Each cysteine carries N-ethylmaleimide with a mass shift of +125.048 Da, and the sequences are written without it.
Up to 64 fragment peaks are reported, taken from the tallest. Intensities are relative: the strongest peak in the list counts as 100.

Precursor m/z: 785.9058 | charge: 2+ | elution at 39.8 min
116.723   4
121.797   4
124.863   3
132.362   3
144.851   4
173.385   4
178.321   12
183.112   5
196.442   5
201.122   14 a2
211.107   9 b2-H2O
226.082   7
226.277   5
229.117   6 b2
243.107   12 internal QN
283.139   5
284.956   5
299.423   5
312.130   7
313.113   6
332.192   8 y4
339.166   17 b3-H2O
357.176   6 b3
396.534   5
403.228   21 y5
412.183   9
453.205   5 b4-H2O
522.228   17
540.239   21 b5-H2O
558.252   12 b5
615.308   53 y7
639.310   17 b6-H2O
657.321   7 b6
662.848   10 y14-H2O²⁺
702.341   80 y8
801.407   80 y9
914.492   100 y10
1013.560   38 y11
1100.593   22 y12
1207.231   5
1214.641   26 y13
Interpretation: EVQNSVIVSPDAGGAK (firm, 99%)
Chemical formula: C66H111N19O25
Matched intensity: 82%
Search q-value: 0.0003
Residues the ladder does not order: E1-V2, P10-D11, G13-K16

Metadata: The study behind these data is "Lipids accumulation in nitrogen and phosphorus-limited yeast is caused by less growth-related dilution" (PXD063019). Species in the dataset: Yarrowia lipolytica and Rhodotorula toruloides. Conditions of this sample: strain: IFO0880; material: cells; method: label-free data-dependent acquisition, Orbitrap Fusion Lumos. The protease here was trypsin. The fragmentation method was HCD.